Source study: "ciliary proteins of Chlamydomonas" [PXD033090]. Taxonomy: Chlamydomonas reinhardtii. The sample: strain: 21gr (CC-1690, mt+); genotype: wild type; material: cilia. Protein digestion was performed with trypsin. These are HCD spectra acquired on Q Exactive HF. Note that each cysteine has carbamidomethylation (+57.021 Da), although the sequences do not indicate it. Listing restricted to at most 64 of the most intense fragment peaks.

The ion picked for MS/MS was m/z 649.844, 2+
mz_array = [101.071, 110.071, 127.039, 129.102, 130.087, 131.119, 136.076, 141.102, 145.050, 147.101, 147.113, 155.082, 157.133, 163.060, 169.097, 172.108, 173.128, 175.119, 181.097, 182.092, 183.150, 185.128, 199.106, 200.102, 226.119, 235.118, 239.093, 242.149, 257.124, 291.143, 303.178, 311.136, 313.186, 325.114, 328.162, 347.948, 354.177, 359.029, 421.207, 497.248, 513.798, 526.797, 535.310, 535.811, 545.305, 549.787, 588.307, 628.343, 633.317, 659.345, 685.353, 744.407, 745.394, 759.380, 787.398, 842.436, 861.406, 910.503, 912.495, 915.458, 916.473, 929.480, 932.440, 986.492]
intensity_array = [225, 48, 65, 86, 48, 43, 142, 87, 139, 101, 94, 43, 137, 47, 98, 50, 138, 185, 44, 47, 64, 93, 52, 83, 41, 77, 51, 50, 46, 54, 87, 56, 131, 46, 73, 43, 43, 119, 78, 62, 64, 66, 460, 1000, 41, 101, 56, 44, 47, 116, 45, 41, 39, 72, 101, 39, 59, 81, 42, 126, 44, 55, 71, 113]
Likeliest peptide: ALQAQQAAEAAAR
Match probability: 0.99
PTMs: none; Formula: C53H91N19O19; Monoisotopic mass: 1297.6739 Da; Share of listed intensity explained: 21%; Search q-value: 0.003; Organism: Chlamydomonas reinhardtii; Order not fixed by the main ion series: A1-L2, A8-A12
What each peak is: {"175.119": "y1+", "588.307": "y6+", "659.345": "y7+", "787.398": "y8+", "915.458": "y9+", "986.492": "y10+", "185.128": "b2+", "313.186": "b3+", "157.133": "a2+", "101.071": "imm Q"}